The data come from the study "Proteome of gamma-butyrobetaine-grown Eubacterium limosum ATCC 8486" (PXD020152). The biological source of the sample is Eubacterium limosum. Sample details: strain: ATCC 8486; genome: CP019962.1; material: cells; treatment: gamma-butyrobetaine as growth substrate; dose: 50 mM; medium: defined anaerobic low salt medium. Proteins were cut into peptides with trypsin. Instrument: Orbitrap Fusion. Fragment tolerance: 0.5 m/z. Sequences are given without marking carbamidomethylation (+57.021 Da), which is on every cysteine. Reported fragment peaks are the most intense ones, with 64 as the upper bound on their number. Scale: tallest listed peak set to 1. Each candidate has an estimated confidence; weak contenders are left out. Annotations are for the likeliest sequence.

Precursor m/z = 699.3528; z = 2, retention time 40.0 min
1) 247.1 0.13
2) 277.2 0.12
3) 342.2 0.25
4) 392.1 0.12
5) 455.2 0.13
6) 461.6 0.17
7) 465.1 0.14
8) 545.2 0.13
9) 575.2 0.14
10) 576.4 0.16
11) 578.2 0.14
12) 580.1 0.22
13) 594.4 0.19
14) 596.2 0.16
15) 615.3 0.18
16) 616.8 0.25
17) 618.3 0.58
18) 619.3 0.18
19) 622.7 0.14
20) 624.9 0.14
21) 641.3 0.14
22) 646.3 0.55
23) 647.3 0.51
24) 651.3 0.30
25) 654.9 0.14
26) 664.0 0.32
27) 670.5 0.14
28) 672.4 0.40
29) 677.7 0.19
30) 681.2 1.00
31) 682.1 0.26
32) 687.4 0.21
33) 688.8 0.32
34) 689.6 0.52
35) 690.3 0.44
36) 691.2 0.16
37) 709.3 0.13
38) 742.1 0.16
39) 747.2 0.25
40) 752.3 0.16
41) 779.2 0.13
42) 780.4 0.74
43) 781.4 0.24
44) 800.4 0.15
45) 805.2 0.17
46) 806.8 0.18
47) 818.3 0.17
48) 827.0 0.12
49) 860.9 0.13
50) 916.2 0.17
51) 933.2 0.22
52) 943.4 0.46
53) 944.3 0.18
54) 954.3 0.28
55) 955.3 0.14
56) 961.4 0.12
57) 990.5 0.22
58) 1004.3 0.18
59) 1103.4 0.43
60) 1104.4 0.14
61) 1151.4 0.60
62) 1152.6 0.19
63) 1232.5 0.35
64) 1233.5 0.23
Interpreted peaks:
- b3, 342.2
- b4, 455.2
- y5, 594.4
- b5, 618.3
- b5 iso1, 619.3
- b6-NH3, 672.4
- parent-H2O^2, 690.3
- y6, 709.3
- y7, 780.4
- y7 iso1, 781.4
- y8, 943.4
- y8 iso1, 944.3
- b9, 990.5
- b10, 1103.4
- b10 iso1, 1104.4
- b11, 1232.5
- b11 iso1, 1233.5
Peptide candidates:
#1 NNILYADSVLEF, very strong
Calculated mass: 1396.6874 Da
Precursor error: +2.6 ppm
Matched intensity: 33%
Backbone bonds with an ion: 8 of 11
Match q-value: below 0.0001
Order taken from the database: N1-I3, S8-V9